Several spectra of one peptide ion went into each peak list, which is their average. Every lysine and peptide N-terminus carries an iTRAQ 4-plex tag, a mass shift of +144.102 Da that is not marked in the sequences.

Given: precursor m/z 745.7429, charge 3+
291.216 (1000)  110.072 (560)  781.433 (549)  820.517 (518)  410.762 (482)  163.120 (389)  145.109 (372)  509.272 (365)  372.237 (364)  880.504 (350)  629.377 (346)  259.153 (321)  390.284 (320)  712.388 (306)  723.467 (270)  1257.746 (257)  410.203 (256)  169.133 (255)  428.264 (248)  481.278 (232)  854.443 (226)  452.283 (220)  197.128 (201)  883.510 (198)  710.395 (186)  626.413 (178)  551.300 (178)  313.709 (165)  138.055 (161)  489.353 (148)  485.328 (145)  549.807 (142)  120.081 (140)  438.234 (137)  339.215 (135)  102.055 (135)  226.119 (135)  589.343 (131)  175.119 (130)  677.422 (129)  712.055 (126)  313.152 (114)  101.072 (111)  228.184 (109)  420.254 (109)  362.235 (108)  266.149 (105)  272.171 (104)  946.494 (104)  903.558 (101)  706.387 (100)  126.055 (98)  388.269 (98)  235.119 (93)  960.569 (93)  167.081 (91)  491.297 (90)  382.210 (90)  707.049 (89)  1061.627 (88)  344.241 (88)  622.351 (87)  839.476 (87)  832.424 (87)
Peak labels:
291.216 y1 +K
390.284 y2 +V
489.353 y3 +V
626.413 y4 +H
313.709 y4++
723.467 y5 +P
362.235 y5++
820.517 y6 +P
410.762 y6++
259.153 b1 +N
372.237 b2 +L
710.395 b6
781.433 b7 +A
880.504 b8 +V
903.558 y7-H3PO4
452.283 y7-H3PO4++
960.569 y8-H3PO4
1061.627 y9-H3PO4
1257.746 y11-H3PO4
629.377 y11-H3PO4++
883.510 y17-H3PO4++
344.241 a2
169.133 int. VP-CO
197.128 int. VP
235.119 int. PH
313.152 int. PSGA
410.203 int. PPSGA
509.272 int. PPSGAV
110.072 imm H
145.109 intact tag
Peptide candidates:
1. NLPPSGAVPVTGT[Phospho]PPHVVK (confidence 0.98)
Monoisotopic mass: 2234.2068 Da | Matched intensity: 64% | Species: Mus musculus

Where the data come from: Biological source: Mus musculus. Fragment ions were generated by HCD.